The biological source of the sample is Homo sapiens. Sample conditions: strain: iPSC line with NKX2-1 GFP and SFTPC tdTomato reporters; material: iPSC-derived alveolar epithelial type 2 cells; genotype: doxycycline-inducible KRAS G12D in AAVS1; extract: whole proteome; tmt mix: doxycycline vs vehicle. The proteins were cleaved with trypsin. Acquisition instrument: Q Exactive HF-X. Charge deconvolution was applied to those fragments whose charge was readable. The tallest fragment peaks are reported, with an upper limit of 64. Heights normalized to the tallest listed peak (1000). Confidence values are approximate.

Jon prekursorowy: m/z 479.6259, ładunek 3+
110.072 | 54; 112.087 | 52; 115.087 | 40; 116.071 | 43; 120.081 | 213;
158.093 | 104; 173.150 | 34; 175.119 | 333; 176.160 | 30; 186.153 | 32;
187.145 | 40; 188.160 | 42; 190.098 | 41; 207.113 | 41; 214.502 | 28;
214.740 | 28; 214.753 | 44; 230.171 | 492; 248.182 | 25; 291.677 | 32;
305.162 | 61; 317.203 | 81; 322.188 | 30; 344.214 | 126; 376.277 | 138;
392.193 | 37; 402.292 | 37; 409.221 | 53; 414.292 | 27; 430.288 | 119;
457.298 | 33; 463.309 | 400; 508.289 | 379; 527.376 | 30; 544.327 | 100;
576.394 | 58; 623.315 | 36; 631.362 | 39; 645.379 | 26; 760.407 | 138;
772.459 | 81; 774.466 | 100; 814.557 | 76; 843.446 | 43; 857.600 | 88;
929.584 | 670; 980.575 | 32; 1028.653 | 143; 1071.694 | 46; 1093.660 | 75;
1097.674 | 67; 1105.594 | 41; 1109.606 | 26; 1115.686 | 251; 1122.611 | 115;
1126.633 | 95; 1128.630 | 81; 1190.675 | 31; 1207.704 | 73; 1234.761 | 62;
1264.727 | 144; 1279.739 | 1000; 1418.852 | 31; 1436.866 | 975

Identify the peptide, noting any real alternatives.
[+229.1629]-NLK[+229.1629]DVSFR
Est. probability: 0.99
Also possible: -

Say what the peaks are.
112.087 immonium R-NH3, 120.081 immonium F, 158.093 y1-NH3, 175.119 y1, 230.171 tag ion, 305.162 y2-NH3, 322.188 y2, 344.214 b1, 392.193 y3-NH3, 409.221 y3, 457.298 b2, 508.289 y4, 623.315 y5, 814.557 b3, 929.584 b4, 980.575 y6, 1028.653 b5, 1093.660 y7, 1097.674 b6-H2O, 1115.686 b6, 1436.866 p